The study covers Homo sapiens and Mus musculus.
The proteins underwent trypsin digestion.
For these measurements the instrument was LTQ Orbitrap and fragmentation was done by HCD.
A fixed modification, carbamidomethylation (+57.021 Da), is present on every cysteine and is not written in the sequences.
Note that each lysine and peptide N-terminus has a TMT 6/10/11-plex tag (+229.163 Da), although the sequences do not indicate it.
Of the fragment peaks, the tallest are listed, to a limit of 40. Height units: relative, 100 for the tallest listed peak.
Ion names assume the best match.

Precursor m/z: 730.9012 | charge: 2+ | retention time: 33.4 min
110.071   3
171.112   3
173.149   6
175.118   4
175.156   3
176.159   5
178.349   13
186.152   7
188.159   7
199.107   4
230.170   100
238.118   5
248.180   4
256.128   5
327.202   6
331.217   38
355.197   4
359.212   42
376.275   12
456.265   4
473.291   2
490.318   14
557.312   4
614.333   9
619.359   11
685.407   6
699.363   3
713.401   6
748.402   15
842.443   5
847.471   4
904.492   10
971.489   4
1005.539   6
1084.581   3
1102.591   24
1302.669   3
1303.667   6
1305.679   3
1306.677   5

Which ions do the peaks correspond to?
y1: 376.275
y2: 490.318
y3: 619.359
y4: 748.402
y5: 847.471
y6: 904.492
y7: 1005.539
y8: 1102.591
b1: 359.212
b2: 456.265
b3: 557.312
b4: 614.333
b5: 713.401
b6: 842.443
b7: 971.489
y2-NH3: 473.291
y8-H2O: 1084.581
a1: 331.217
a5: 685.407
int(PT-CO): 171.112
int(PT): 199.107
int(PTG-H2O): 238.118
int(PTG): 256.128
int(PTGV): 355.197
cleaved tag: 230.170

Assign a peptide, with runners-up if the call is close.
1) EPTGVEENK (99%)

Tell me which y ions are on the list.
y1, y2, y3, y4, y5, y6, y7 and y8.